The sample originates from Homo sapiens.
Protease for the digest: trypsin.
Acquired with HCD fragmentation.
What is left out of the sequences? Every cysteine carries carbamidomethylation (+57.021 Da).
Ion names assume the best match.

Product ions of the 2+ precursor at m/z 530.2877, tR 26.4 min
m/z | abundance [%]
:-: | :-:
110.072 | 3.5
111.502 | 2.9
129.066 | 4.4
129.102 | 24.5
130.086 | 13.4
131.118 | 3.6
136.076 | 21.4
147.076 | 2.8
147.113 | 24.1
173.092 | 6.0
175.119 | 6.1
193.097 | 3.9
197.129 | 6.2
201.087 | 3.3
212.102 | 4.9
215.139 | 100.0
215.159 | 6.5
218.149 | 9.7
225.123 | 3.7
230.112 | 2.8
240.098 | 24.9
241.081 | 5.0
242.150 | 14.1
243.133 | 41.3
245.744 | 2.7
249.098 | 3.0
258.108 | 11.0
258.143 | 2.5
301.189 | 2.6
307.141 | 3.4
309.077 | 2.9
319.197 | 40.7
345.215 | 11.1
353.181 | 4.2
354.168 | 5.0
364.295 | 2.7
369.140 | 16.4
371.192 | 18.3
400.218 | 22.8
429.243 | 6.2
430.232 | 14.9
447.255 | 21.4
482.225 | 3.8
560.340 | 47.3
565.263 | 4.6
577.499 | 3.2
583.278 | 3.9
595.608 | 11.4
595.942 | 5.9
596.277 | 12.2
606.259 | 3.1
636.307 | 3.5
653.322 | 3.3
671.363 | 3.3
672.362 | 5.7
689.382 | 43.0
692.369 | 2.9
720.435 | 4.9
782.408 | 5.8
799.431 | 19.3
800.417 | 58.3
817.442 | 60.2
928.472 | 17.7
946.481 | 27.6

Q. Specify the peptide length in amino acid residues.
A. 9 amino acid residues.

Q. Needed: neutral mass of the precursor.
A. 1058.561 Da = 2 × (m/z − 1.00728).

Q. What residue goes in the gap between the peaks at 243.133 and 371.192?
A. The interval measures 128.059 and matches glutamine (Q), residue mass 128.059.

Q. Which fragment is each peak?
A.
ion	m/z
y1 +K	147.113
y2 +A	218.149
y3 +T	319.197
y4 +Q	447.255
y5 +L	560.340
y6 +E	689.382
y7 +Q	817.442
y8 +Q[Deamidated]	946.481
b2 +IQ[Deamidated]	243.133
b3 +Q	371.192
y1-H2O	129.102
y1-NH3	130.086
y3-H2O	301.189
y4-H2O	429.243
y4-NH3	430.232
y7-H2O	799.431
y7-NH3	800.417
y7-H2O^2	400.218
y8-H2O	928.472
b2-H2O	225.123
b3-H2O	353.181
b3-NH3	354.168
b4-H2O	482.225
a2	215.139
internal TA	173.092
internal QT-H2O	212.102
internal QT	230.112
internal LQ	242.150
internal Q[Deamidated]Q	258.108

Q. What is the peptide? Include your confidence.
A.
- IQ[Deamidated]QELQTAK: 99%

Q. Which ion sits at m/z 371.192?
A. The ion observed at m/z 371.192 is b3. It represents the first 3 residues (IQQ), charge 1+.

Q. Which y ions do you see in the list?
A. y1, y2, y3, y4, y5, y6, y7 and y8.

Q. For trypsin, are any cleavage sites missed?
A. The peptide contains none.